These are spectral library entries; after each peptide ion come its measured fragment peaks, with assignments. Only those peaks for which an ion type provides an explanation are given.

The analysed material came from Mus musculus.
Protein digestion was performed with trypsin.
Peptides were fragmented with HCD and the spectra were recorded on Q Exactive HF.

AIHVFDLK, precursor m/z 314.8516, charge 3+
110.072|74.9 imm(H),
120.081|75.5 imm(F),
129.102|77.7 y(1)-H2O+,
130.086|47.8 y(1)-NH3+,
147.113|85.6 y(1)+,
157.133|26.9 a(2)+,
185.128|4.3 b(2)+,
209.140|30.1 internal HV-CO,
223.155|17.6 internal IH-CO,
237.135|32.1 internal HV,
242.187|13.4 y(2)-H2O+,
243.170|6.7 y(2)-NH3+,
251.150|62.3 internal IH,
260.197|100.0 y(2)+,
263.104|4.3 internal FD,
304.177|9.8 b(3)-H2O+,
322.187|38.0 b(3)+,
350.218|22.9 internal IHV,
362.172|21.5 internal VFD,
375.223|16.2 y(3)+,
379.713|32.1 y(6)++,
421.256|11.7 b(4)+,
499.229|46.6 internal HVFD,
522.293|19.1 y(4)+,
621.360|37.5 y(5)+,
758.419|7.7 y(6)+
Reliability: almost certain, 99%

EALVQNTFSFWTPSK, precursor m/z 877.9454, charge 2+
101.071|19.6 imm(Q),
102.055|13.2 a(1)+,
120.081|70.6 imm(F),
129.102|39.8 y(1)-H2O+,
130.086|26.2 y(1)-NH3+,
147.113|54.2 y(1)+,
159.092|10.2 imm(W),
173.092|22.1 a(2)+,
183.076|11.0 b(2)-H2O+,
201.087|82.3 b(2)+,
234.145|25.8 y(2)+,
296.160|24.4 b(3)-H2O+,
313.185|11.1 y(3)-H2O+,
314.171|85.7 b(3)+,
331.198|100.0 y(3)+,
413.243|10.9 b(4)+,
414.240|10.1 y(4)-H2O+,
432.244|39.2 y(4)+,
618.317|14.5 y(5)+,
768.902|10.3 y(13)-H2O++,
852.421|18.1 y(7)+,
999.493|24.2 y(8)+,
1100.550|20.9 y(9)+,
1214.594|36.1 y(10)+,
1325.617|31.2 y(11)-NH3+,
1342.636|28.7 y(11)+,
1441.705|19.2 y(12)+
Reliability: highly likely, 90%